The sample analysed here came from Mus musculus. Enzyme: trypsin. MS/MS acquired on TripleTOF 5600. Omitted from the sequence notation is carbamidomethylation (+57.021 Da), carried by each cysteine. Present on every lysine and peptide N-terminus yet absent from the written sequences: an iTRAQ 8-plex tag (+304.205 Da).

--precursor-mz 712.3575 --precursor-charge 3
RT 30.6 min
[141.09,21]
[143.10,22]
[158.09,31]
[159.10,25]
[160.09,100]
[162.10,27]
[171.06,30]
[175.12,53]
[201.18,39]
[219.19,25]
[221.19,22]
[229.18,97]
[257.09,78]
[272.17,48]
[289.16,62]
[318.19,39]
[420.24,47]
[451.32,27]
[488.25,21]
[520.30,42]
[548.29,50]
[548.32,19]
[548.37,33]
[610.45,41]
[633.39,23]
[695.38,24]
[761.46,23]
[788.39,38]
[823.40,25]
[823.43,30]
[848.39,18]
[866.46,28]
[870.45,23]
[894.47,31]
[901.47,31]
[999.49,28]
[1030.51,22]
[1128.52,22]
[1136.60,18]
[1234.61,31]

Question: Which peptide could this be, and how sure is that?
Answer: DAGFQALEEQNQVEPR, probability 99%

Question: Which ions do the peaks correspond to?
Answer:
175.12	y1 +R
272.17	y2 +P
870.45	y7
999.49	y8 +E
1128.52	y9 +E
420.24	b1 +D
548.29	b3 +AG
695.38	b4 +F
823.43	b5 +Q
894.47	b6 +A
1136.60	b8 +LE
520.30	a3